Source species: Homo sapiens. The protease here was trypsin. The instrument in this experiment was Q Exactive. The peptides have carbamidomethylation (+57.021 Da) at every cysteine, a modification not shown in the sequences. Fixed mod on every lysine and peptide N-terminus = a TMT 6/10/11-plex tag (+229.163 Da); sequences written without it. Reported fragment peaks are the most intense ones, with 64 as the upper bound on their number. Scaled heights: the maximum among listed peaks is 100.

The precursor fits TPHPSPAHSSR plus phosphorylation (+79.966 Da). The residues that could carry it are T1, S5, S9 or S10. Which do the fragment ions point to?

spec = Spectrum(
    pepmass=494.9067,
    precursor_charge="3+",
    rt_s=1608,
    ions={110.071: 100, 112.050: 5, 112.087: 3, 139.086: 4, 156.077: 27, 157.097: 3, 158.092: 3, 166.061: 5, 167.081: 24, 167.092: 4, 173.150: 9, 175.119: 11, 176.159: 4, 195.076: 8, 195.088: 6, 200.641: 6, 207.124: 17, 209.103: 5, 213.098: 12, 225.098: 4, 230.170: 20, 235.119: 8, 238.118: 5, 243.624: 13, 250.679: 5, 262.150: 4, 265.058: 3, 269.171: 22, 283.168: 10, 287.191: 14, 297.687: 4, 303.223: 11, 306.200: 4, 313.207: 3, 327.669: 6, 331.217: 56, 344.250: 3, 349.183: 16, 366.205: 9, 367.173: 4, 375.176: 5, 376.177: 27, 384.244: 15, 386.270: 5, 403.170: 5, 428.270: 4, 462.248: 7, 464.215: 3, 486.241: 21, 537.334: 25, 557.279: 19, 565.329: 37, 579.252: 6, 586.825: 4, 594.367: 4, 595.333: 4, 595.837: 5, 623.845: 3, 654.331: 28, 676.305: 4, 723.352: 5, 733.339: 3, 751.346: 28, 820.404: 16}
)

With the modification on S5 there is a fit to b3 2+ at 283.168, b1 at 331.217 and b3 at 565.329; with it on T1 there is not. The ion evidence from y4 at 486.241, y5 at 557.279 and y6 at 654.331 matches a modified S5 and not a modification on S9. There is a fit between y4 at 486.241, y5 at 557.279 and y6 at 654.331 and S5, and none between y4 at 486.241, y5 at 557.279 and y6 at 654.331 and S10. With the modification at S5, the peptide reads TPHPS[+79.9663]PAHSSR.

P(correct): 0.99
Annotated peaks:
* 110.071 = imm(H)
* 112.087 = imm(R-NH3)
* 158.092 = y1-NH3
* 175.119 = y1
* 207.124 = internal PH-CO
* 209.103 = internal AH
* 225.098 = internal HS
* 230.170 = cleaved tag
* 235.119 = internal PH
* 243.624 = y4 2+
* 262.150 = y2
* 265.058 = internal PS[+79.9663]
* 283.168 = b3 2+
* 303.223 = a1
* 327.669 = y6 2+
* 331.217 = b1
* 349.183 = y3
* 366.205 = b5-H3PO4 2+
* 428.270 = b2
* 462.248 = prec-H3PO4 3+
* 486.241 = y4
* 537.334 = a3
* 557.279 = y5
* 565.329 = b3
* 654.331 = y6
* 723.352 = y7-H3PO4
* 820.404 = y8-H3PO4